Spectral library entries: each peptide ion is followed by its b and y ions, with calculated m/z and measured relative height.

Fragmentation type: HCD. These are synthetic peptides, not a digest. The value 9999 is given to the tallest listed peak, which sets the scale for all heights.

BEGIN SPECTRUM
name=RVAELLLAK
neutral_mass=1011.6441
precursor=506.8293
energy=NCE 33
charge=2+
M/Z | Int. | ion
147.113 | 5673 | y1
218.150 | 4848 | y2
285.174 | 315 | b5++
331.234 | 1243 | y3
341.716 | 376 | b6++
456.257 | 1178 | b4
569.341 | 4379 | b5
682.425 | 9999 | b6
757.482 | 317 | y7
795.509 | 6108 | b7
866.546 | 3581 | b8
END SPECTRUM

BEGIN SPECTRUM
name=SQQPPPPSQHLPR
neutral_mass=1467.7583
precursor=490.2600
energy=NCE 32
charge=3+
M/Z | Int. | ion
175.119 | 9999 | y1
216.098 | 6293 | b2
344.156 | 1645 | b3
369.206 | 186 | y6++
385.256 | 865 | y3
417.733 | 1400 | y7++
466.259 | 7226 | y8++
514.785 | 8266 | y9++
522.315 | 381 | y4
538.262 | 365 | b5
542.762 | 61 | b10++
563.312 | 5087 | y10++
599.304 | 116 | b11++
691.370 | 321 | y12++
737.405 | 525 | y6
834.458 | 1255 | y7
931.511 | 2541 | y8
1028.564 | 1186 | y9
END SPECTRUM

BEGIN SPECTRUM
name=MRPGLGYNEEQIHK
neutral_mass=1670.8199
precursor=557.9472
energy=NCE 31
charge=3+
M/Z | Int. | ion
147.113 | 4013 | y1
263.161 | 896 | y4++
284.172 | 5302 | y2
288.149 | 3669 | b2
306.668 | 2112 | b6++
385.202 | 357 | b3
388.200 | 1141 | b7++
392.203 | 320 | y6++
397.256 | 1034 | y3
442.223 | 2157 | b4
445.221 | 1837 | b8++
449.225 | 1260 | y7++
509.742 | 1750 | b9++
530.757 | 394 | y8++
555.307 | 2428 | b5
559.267 | 2229 | y9++
612.329 | 9999 | b6
615.809 | 115 | y10++
638.293 | 80 | b11++
654.357 | 6078 | y5
692.846 | 1016 | y12++
694.835 | 370 | b12++
770.897 | 342 | y13++
775.392 | 3728 | b7
783.400 | 3010 | y6
889.435 | 2280 | b8
897.442 | 3091 | y7
1018.477 | 1092 | b9
1060.506 | 210 | y8
1147.520 | 141 | b10
END SPECTRUM

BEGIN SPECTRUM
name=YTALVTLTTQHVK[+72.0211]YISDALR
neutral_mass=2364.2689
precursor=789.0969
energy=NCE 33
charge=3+
M/Z | Int. | ion
175.119 | 9916 | y1
265.118 | 4736 | b2
288.203 | 2590 | y2
336.155 | 5649 | b3
359.240 | 6972 | y3
449.239 | 1970 | b4
474.267 | 925 | y4
561.299 | 3413 | y5
637.349 | 2771 | y10++
674.383 | 2016 | y6
751.902 | 1170 | y12++
802.426 | 3308 | y13++
837.446 | 4543 | y7
858.968 | 1207 | y14++
909.491 | 4689 | y15++
959.026 | 2171 | y16++
1037.563 | 9999 | y8
1136.631 | 9926 | y9
1273.690 | 4851 | y10
1401.749 | 1267 | y11
1502.796 | 1378 | y12
1603.844 | 1134 | y13
END SPECTRUM

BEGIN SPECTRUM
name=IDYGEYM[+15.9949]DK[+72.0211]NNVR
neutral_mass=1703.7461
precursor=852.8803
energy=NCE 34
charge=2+
M/Z | Int. | ion
175.119 | 6694 | y1
229.118 | 6659 | b2
274.187 | 2531 | y2
388.230 | 3696 | y3
502.273 | 6576 | y4
564.261 | 1924 | y8++
578.246 | 1002 | b5
702.389 | 9374 | y5
738.825 | 996 | y11++
817.416 | 9999 | y6
964.452 | 5976 | y7
1127.515 | 6259 | y8
1256.558 | 1562 | y9
1313.579 | 4135 | y10
1476.642 | 761 | y11
END SPECTRUM